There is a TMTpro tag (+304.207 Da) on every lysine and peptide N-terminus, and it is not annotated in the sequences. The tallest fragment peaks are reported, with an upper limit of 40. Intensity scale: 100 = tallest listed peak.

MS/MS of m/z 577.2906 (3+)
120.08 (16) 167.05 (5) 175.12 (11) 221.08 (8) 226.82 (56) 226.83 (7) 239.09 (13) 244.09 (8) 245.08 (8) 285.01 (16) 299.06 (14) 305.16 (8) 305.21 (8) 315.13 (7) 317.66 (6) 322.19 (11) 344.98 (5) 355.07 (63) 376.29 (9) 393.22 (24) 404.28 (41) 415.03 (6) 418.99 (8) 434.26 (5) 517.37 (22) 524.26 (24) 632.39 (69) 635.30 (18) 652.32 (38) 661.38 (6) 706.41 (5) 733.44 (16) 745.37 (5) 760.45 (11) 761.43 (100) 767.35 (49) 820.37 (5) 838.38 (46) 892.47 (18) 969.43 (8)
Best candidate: VLDEMADQMAFR (firm)
Modified residues: only the fixed ones
Formula: C68[13C]7H121N17[15N]2O23S2
Precursor mass error: +0.0 ppm
Intensity explained: 70%
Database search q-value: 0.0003
Protein's organism: Bdellovibrio bacteriovorus
Residues the ladder does not order: none
Fragment assignments: {"761.43": "b4", "632.39": "b3", "767.35": "y6", "838.38": "y7", "404.28": "b1", "652.32": "y5", "524.26": "y4", "393.22": "y3", "517.37": "b2", "892.47": "b5", "635.30": "y5-NH3", "120.08": "F immonium", "733.44": "a4", "322.19": "y2", "175.12": "y1", "376.29": "a1", "245.08": "int. DE", "305.16": "y2-NH3", "969.43": "y8", "305.21": "intact tag", "244.09": "int. DQ", "315.13": "int. ADQ", "820.37": "y7-H2O"}

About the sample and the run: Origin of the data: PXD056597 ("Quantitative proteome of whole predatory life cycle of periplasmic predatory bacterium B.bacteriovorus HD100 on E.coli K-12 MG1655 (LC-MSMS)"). Sample organism: Bdellovibrio bacteriovorus HD100. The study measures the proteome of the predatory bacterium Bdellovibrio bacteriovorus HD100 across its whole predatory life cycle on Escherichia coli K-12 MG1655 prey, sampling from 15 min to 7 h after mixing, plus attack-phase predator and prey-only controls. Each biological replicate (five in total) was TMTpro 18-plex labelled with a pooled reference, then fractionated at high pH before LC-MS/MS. Experimental condition: strain: HD100 and K-12 MG1655; material: cell pellet; genotype: wild type; medium: Ca/HEPES buffer. Digestion was done with trypsin. Instrument for these spectra: Orbitrap Fusion Lumos.